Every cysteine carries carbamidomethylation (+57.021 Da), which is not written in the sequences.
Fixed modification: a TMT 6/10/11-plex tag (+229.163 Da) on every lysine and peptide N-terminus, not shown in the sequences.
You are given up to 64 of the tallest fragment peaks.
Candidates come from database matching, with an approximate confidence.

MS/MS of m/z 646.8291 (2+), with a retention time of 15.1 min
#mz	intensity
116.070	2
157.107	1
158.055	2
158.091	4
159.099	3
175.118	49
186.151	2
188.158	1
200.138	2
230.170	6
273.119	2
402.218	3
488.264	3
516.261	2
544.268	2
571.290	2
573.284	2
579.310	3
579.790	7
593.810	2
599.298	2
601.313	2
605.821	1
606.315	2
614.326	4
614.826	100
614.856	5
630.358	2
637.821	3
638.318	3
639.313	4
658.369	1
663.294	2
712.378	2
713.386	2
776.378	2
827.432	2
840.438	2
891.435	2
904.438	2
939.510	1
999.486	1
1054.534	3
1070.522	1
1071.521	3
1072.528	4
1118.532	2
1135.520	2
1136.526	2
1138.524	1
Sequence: GDNM(ox)LQVDR 99%
Chemical formula: C49[13C]4H90N15[15N]O19S
Theoretical neutral mass: 1291.6393 Da
Precursor error: +3.3 ppm
Bond coverage: 6 of 8
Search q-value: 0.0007
Protein match: Uncharacterized protein (HaLaN_12678, A0A699ZAX8)
Residues whose order the peaks leave open: G1-D2, V7-D8
Labelled peaks:
y1-H2O: 157.107
y1-NH3: 158.091
y1: 175.118
intact tag: 230.170
y2-NH3: 273.119
b2: 402.218
a3: 488.264
b3: 516.261
b4-CH4SO: 599.298
prec-CH4SO^2+: 614.826
y5: 630.358
prec-H2O^2+: 637.821
prec-NH3^2+: 638.318
b4: 663.294
b5-CH4SO: 712.378
b5: 776.378
y7-CH4SO: 827.432
b6-CH4SO: 840.438
y7: 891.435
b6: 904.438
b7-CH4SO: 939.510
b8-CH4SO: 1054.534
b8: 1118.532

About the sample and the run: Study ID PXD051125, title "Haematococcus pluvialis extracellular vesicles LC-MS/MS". The sample: organism: Haematococcus pluvialis; material: extracellular vesicles from culture medium; treatment: high light (350 µmol/m2/s) and sodium acetate (45 mM) stress; extract: exosome protein extraction kit, tryptic peptides; method: TMT labelling, HPLC fractionation, LC-MS/MS. Proteins were subjected to digestion with trypsin.